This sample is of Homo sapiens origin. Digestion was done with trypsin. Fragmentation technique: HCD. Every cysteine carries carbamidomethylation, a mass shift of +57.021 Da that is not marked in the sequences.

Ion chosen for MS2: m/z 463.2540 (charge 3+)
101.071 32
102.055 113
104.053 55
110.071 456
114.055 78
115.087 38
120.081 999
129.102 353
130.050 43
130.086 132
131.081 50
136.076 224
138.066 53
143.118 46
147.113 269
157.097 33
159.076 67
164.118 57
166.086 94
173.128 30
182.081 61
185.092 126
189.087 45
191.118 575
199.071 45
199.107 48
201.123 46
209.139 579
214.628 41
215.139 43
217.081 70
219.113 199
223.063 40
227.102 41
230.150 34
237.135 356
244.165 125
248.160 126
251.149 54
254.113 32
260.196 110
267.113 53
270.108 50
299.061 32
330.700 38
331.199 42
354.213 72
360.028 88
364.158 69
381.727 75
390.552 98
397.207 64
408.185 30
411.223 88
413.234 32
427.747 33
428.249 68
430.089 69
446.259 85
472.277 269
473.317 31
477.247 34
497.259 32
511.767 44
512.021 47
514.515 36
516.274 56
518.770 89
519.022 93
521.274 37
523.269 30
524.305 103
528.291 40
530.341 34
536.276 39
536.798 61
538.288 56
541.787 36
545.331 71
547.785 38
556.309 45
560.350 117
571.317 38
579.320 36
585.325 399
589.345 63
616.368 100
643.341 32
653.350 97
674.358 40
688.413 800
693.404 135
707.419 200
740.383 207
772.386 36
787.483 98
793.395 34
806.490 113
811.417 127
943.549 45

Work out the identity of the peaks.
* 101.071 = Q immonium
* 102.055 = E immonium
* 110.071 = H immonium
* 120.081 = F immonium
* 129.102 = y1-H2O
* 130.086 = y1-NH3
* 136.076 = Y immonium
* 147.113 = y1
* 191.118 = a2
* 219.113 = b2
* 390.552 = y9 3+
* 472.277 = y7 2+
* 477.247 = int(PEHL)
* 530.341 = y4
* 536.798 = y8 2+
* 585.325 = y9 2+
* 693.404 = y5
* 806.490 = y6
* 943.549 = y7

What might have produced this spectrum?
* AFPEHLYQRVK (high)